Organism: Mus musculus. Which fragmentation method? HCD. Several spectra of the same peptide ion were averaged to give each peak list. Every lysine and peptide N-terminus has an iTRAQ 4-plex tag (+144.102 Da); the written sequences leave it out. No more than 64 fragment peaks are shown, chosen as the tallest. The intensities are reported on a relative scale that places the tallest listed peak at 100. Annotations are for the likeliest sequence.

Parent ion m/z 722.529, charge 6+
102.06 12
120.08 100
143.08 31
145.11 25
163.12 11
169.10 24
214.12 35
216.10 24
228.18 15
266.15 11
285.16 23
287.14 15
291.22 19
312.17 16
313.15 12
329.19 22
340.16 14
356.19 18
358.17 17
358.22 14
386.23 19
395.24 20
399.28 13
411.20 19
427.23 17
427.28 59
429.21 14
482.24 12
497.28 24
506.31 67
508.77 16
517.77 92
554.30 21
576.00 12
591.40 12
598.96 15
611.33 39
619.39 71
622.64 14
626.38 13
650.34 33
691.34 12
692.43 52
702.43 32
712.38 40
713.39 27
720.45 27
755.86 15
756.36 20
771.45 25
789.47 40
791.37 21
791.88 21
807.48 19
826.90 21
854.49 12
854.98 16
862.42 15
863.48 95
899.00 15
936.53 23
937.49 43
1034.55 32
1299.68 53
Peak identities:
- 102.06: E immonium
- 120.08: F immonium
- 143.08: internal AA
- 145.11: whole tag
- 169.10: internal AP
- 214.12: internal AAA
- 216.10: internal ASG
- 266.15: internal PPA
- 285.16: internal AAAA
- 287.14: internal QTG
- 312.17: y_3-NH3
- 313.15: internal TGGP
- 329.19: y_3
- 427.28: internal PGK
- 497.28: y_5
- 506.31: b_3
- 508.77: y_11-H2O(2+)
- 517.77: y_11(2+)
- 554.30: y_6
- 591.40: a_4
- 611.33: y_7
- 619.39: b_4
- 650.34: y_14(2+)
- 692.43: internal PGKPPA
- 702.43: b_5-H2O
- 712.38: y_8
- 713.39: y_8 iso1
- 720.45: b_5
- 789.47: b_6-H2O
- 807.48: b_6
- 863.48: y_17(2+)
- 899.00: y_18(2+)
- 936.53: b_7-H2O
- 937.49: y_10
- 1034.55: y_11
- 1299.68: y_14
Suggested sequence: ITFITSFGGS[Phospho]DEEAAAAAAAAAASGAAPGKPPAPPQTGGPAPGR (60%); else ITFITS[Phospho]FGGSDEEAAAAAAAAAASGAAPGKPPAPPQTGGPAPGR (25%)
Organism: Mus musculus